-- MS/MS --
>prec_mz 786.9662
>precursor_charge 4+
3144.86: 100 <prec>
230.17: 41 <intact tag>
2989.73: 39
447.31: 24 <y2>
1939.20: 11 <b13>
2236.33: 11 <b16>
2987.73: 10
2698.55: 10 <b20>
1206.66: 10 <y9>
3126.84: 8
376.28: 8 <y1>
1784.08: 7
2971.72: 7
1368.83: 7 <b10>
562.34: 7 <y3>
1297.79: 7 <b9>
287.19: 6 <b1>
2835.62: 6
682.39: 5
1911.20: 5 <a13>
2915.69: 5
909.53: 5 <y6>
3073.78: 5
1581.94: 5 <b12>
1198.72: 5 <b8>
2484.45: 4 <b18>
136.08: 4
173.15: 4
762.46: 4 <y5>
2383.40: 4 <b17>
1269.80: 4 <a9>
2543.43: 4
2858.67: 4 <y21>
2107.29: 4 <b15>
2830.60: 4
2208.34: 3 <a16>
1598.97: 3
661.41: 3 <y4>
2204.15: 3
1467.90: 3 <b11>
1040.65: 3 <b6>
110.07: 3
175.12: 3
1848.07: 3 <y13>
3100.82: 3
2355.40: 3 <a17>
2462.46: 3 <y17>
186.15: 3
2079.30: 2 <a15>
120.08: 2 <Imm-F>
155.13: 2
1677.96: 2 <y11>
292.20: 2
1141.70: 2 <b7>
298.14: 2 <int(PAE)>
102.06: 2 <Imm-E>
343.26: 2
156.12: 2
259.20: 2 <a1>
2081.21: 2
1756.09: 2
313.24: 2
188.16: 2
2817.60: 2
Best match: [TMT6plex]-GPGLEK[TMT6plex]TGVAVNK[TMT6plex]PAEFTVDAK[TMT6plex] (almost certain, 99%)
Mods: a TMT 6/10/11-plex tag on the N-terminus, a TMT 6/10/11-plex tag on K6, a TMT 6/10/11-plex tag on K13 and a TMT 6/10/11-plex tag on K22 | Monoisotopic mass: 3143.8366 Da | Observed mass: 3143.836 Da

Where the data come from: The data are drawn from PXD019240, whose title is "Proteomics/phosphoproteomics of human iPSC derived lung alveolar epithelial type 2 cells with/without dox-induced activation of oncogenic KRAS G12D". The biological material was derived from Homo sapiens. Proteolysis: trypsin. Spectra were acquired on Q Exactive HF-X. The software merged each recognised isotope cluster into one peak at charge 1.